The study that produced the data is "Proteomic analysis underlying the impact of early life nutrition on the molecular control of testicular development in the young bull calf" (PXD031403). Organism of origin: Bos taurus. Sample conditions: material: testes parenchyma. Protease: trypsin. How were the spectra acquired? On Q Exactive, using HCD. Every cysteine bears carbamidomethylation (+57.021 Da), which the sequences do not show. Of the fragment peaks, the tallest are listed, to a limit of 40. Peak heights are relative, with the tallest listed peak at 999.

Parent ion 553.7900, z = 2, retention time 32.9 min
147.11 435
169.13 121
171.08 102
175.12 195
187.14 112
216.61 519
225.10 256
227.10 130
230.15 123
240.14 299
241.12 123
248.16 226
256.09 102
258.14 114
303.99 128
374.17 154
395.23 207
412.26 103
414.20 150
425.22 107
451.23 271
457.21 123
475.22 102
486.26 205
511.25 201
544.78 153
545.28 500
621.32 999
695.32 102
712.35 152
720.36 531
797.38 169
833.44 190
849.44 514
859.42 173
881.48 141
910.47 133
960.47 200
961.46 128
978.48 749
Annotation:
147.11: y1
227.10: int PE
230.15: a2
240.14: b2-H2O
241.12: b2-NH3
248.16: y2
258.14: b2
374.17: int PEF
425.22: y7^2
475.22: int PEFT
486.26: b4
544.78: precursor-H2O^2
545.28: precursor-NH3^2
621.32: y5
695.32: b6-NH3
712.35: b6
849.44: y7
859.42: b7
960.47: b8
978.48: y8
ID: KEEVPEFTK
Confidence: 99%
Could also be: none close
Modified residues: none
Mass error: -0.1 ppm
Cleavages seen: 6 of 8
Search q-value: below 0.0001
From protein: NADPH--cytochrome P450 reductase (POR, Q3SYT8)
Stretches of unproven order: E3-V4, P5-E6